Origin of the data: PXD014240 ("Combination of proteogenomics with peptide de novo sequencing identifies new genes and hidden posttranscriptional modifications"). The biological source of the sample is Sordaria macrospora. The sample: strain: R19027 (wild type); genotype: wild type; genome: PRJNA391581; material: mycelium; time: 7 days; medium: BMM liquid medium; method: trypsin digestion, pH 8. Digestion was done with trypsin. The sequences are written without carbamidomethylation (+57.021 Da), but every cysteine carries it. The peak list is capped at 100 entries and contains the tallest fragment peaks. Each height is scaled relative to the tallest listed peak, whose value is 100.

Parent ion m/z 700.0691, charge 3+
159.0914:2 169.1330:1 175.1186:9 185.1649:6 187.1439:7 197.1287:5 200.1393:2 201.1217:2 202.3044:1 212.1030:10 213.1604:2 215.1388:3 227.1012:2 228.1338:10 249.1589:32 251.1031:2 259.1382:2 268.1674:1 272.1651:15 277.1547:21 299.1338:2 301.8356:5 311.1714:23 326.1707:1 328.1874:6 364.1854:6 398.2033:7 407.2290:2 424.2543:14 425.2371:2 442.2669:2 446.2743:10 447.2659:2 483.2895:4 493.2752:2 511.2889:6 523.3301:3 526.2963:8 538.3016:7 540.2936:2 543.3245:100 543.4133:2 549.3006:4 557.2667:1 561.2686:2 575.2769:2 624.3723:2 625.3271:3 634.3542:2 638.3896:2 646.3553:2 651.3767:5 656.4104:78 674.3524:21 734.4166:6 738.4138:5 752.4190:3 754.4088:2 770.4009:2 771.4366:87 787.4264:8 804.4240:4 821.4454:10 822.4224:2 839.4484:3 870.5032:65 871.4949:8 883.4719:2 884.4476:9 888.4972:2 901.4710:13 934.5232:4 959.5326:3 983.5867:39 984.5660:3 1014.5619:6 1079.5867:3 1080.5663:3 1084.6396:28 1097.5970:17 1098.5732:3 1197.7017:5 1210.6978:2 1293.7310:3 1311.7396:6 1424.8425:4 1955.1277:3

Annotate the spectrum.
175.12 -> y1, 446.27 -> y4, 543.32 -> y5, 272.17 -> y5 2+, 656.41 -> y6, 771.44 -> y7, 870.50 -> y8, 983.59 -> y9, 1084.64 -> y10, 1197.70 -> y11, 1311.74 -> y12, 1424.84 -> y13, 277.15 -> b2, 364.19 -> b3, 575.28 -> b5, 674.35 -> b6, 787.43 -> b7, 901.47 -> b8, 1014.56 -> b9, 259.14 -> y2-NH3, 526.30 -> y5-NH3, 638.39 -> y6-H2O, 754.41 -> y7-NH3, 483.29 -> y9-H2O 2+, 1293.73 -> y12-H2O, 557.27 -> b5-H2O, 770.40 -> b7-NH3, 883.47 -> b8-H2O, 884.45 -> b8-NH3, 1097.60 -> b10-H2O, 1098.57 -> b10-NH3, 1210.70 -> b11-H2O, 249.16 -> a2, 646.36 -> a6, 185.16 -> internal-VL-CO, 187.14 -> internal-LT-CO, 197.13 -> internal-LT-H2O, 200.14 -> internal-LN-CO, 212.10 -> internal-PN, 213.16 -> internal-VL, 215.14 -> internal-LT, 228.13 -> internal-LN, 251.10 -> internal-YS, 268.17 -> internal-LPG, 299.13 -> internal-SPN, 311.17 -> internal-PNV, 326.17 -> internal-DLP, 328.19 -> internal-LVD, 398.20 -> internal-SPNV, 424.25 -> internal-PNVL, 425.24 -> internal-VDLP, 442.27 -> internal-LNLT, 538.30 -> internal-PNVLN, 651.38 -> internal-PNVLNL

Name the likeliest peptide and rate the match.
1. IYSPNVLNLTLVDLPGLTR | 99%